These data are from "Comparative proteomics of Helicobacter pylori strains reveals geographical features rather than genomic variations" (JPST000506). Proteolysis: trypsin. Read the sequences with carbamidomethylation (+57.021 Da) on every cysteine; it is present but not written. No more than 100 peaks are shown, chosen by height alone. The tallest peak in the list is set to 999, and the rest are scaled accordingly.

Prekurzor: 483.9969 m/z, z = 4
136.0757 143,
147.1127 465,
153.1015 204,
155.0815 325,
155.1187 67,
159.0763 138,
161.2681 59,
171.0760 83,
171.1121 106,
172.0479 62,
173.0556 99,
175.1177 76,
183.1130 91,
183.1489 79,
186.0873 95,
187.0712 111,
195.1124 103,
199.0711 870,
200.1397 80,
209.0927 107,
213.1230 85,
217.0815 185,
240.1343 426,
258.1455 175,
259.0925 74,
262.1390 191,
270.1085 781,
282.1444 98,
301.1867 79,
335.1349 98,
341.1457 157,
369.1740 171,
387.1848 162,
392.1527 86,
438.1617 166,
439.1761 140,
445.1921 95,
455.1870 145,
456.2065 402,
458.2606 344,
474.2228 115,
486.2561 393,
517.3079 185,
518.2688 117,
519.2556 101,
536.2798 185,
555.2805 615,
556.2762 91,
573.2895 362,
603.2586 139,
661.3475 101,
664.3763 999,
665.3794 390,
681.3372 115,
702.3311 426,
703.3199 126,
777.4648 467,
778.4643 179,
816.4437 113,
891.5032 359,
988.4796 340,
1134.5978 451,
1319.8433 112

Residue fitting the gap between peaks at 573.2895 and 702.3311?
The gap amounts to 129.0416; the matching residue is glutamate (E) at residue mass 129.0426.

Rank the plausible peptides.
KEEVSEPGDANIFRVDK
Assignment confidence: 0.99

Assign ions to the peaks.
664.38,y5
199.07,internal-SE-H2O
270.11,internal-PGD
555.28,b5-H2O
777.46,y6
147.11,y1
1134.60,y10
702.33,b6
240.13,b2-H2O
486.26,b4
665.38,y5 M+1
573.29,b5
891.50,y7
458.26,a4
155.08,internal-PG
262.14,y2
517.31,y4
217.08,internal-SE
778.46,y6 M+1
258.15,b2
369.17,b3-H2O
387.18,b3
341.15,internal-PGDA
455.19,internal-PGDAN
159.08,internal-DA-CO
518.27,internal-FRVD
187.07,internal-DA
173.06,internal-GD
186.09,internal-AN
445.19,internal-EEVS
556.28,b5-H2O M+1
259.09,internal-EE